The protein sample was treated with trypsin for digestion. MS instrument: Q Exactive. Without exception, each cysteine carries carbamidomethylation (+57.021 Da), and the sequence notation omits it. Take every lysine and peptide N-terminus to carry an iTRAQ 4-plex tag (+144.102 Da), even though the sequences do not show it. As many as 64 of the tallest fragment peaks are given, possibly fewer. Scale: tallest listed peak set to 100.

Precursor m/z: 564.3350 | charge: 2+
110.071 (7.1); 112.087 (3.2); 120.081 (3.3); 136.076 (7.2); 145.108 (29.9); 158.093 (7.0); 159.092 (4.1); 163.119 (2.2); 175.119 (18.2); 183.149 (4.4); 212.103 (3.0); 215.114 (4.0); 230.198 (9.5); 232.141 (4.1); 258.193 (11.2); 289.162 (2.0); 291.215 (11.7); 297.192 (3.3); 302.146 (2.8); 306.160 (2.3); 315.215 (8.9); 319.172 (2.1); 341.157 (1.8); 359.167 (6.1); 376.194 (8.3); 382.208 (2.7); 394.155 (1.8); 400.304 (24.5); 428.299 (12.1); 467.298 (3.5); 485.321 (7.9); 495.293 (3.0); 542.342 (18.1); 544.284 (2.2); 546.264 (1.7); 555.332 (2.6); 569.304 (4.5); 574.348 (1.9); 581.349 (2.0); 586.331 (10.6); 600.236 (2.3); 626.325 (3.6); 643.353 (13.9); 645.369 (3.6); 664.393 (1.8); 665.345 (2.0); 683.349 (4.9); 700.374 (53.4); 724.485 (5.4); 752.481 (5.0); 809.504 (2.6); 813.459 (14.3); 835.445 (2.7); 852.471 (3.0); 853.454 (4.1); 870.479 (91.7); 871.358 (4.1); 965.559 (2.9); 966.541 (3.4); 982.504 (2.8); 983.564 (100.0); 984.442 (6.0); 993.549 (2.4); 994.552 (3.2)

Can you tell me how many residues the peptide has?
Number of residues: 11.

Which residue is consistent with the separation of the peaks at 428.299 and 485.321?
It works out to 57.022, which fits glycine (G) (residue mass 57.021).

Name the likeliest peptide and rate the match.
LGLGGPIGSGR
Match confidence: 99%

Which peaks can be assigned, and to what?
- y10, 870.48
- y8, 700.37
- intact tag, 145.11
- a3, 400.30
- y1, 175.12
- b5, 542.34
- y9, 813.46
- y7, 643.35
- b3, 428.30
- b1, 258.19
- y6, 586.33
- a1, 230.20
- b2, 315.22
- y4, 376.19
- b4, 485.32
- y1-17, 158.09
- y4-17, 359.17
- a7, 724.49
- b7, 752.48
- y8-17, 683.35
- y6-17, 569.30
- y2, 232.14
- y10-17, 853.45
- y2-17, 215.11
- y7-17, 626.33
- imm R-17, 112.09
- int(GGP), 212.10
- y10-18, 852.47
- y3-17, 302.15
- p-18^2, 555.33
- b8, 809.50
- y3, 319.17

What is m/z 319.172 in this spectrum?
Identity of m/z 319.172: y3 - the last 3 residues (SGR), charge 1+.